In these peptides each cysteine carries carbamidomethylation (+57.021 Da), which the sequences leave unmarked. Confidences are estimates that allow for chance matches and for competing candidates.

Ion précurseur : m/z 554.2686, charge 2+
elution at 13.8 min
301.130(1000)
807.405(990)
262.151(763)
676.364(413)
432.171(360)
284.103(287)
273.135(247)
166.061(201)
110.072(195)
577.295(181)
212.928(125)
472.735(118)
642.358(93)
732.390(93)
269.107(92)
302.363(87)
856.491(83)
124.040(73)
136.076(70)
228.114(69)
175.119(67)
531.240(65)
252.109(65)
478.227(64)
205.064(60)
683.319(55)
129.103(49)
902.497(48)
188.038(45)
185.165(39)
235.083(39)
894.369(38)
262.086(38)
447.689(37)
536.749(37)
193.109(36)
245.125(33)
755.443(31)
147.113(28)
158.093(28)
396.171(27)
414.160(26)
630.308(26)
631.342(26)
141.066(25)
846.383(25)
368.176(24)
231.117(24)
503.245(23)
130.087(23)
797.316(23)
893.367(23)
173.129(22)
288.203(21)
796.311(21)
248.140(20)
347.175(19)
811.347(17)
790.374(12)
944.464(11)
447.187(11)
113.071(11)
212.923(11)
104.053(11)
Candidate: YHMVVTDSR
Posterior probability: 99%
Modified residues: none; Elemental formula: C47H74N14O15S; Calculated mass: 1106.5179 Da; Mass error: +4.3 ppm; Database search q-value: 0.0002; Protein: Small ribosomal subunit protein bS16 (rpsP, Q5ZYH3); Protein's organism: Legionella pneumophila; Termini: one end was not made by the enzyme
Assignments: [(104.053, "imm(M)"), (110.072, "imm(H)"), (136.076, "imm(Y)"), (158.093, "y1-NH3"), (175.119, "y1"), (231.117, "int MV"), (245.125, "y2-NH3"), (262.151, "y2"), (269.107, "int HM"), (273.135, "a2"), (301.130, "b2"), (368.176, "int HMV"), (414.160, "b3-H2O"), (432.171, "b3"), (472.735, "y8++"), (478.227, "y4"), (503.245, "a4"), (531.240, "b4"), (577.295, "y5"), (630.308, "b5"), (676.364, "y6"), (790.374, "y7-NH3"), (807.405, "y7"), (846.383, "b7"), (944.464, "y8")]

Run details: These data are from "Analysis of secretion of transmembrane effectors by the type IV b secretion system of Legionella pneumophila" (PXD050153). The sample material stems from Legionella pneumophila. The study asks how transmembrane-domain effectors of Legionella pneumophila are secreted by the type IVb (Dot/Icm) secretion system. Bacterial crude membranes were separated on a sucrose density gradient into 12 fractions, and fractions were analysed by in-gel digestion and LC-MS/MS to profile effector localisation. Some inner membrane samples were urea-extracted before analysis. Enzyme used for proteolysis: trypsin. The measurements used Q Exactive as the mass spectrometer and HCD for fragmentation.